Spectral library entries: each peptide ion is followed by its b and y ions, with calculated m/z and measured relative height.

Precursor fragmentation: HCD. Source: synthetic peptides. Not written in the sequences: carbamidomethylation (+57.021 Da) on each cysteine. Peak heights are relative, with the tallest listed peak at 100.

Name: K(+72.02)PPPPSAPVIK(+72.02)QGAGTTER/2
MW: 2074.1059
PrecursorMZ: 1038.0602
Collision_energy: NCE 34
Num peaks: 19
175.119 24 y1
298.176 31 b2
395.229 54 b3
492.282 9 b4
563.278 6 y5
664.862 10 y12(2+)
691.337 10 y7
792.423 16 y15(2+)
819.396 13 y8
840.949 100 y16(2+)
889.476 52 y17(2+)
938.002 46 y18(2+)
1019.512 25 y9
1132.596 7 y10
1328.717 70 y12
1399.754 6 y13
1583.839 50 y15
1680.891 49 y16
1777.944 81 y17

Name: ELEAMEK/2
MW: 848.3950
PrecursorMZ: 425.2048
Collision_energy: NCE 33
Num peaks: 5
147.113 95 y1
243.134 68 b2
276.155 100 y2
372.177 3 b3
443.214 8 b4

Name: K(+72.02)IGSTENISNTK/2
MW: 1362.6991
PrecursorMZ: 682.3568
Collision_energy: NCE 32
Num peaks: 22
147.113 5 y1
248.160 6 y2
314.207 25 b2
362.203 9 y3
371.229 10 b3
403.206 1 y7(2+)
449.235 27 y4
458.261 1 b4
525.757 1 y10(2+)
562.320 8 y5
582.299 1 y11(2+)
609.304 1 b11(2+)
676.362 8 y6
688.351 1 b6
802.394 2 b7
805.405 8 y7
906.453 10 y8
915.478 1 b8
993.485 11 y9
1002.510 1 b9
1050.506 100 y10
1163.590 9 y11

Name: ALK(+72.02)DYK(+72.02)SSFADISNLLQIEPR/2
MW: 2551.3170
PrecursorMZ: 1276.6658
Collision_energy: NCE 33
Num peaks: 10
175.119 81 y1
272.172 100 y2
385.245 28 b3
401.214 36 y3
500.271 33 b4
514.298 19 y4
642.357 31 y5
755.441 20 y6
1182.684 30 y10
1368.748 32 y12

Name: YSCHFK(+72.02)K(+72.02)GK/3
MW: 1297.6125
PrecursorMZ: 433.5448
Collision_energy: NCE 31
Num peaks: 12
147.113 47 y1
202.629 3 y3(2+)
204.134 35 y2
251.103 11 b2
376.221 8 y5(2+)
404.250 37 y3
444.751 100 y6(2+)
524.766 3 y7(2+)
576.761 1 b8(2+)
604.366 44 y4
751.435 56 y5
888.494 31 y6

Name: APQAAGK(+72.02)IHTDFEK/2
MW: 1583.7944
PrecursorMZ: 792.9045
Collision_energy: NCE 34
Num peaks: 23
147.113 40 y1
169.097 32 b2
276.155 20 y2
297.156 66 b3
368.193 61 b4
423.224 28 y3
439.230 18 b5
496.251 8 b6
538.251 15 y4
639.298 32 y5
696.367 8 b7
708.859 9 y12(2+)
757.386 56 y13(2+)
776.357 76 y6
809.452 7 b8
889.441 37 y7
1089.557 23 y8
1146.579 86 y9
1162.585 10 b11
1217.616 81 y10
1288.653 100 y11
1309.654 5 b12
1416.712 18 y12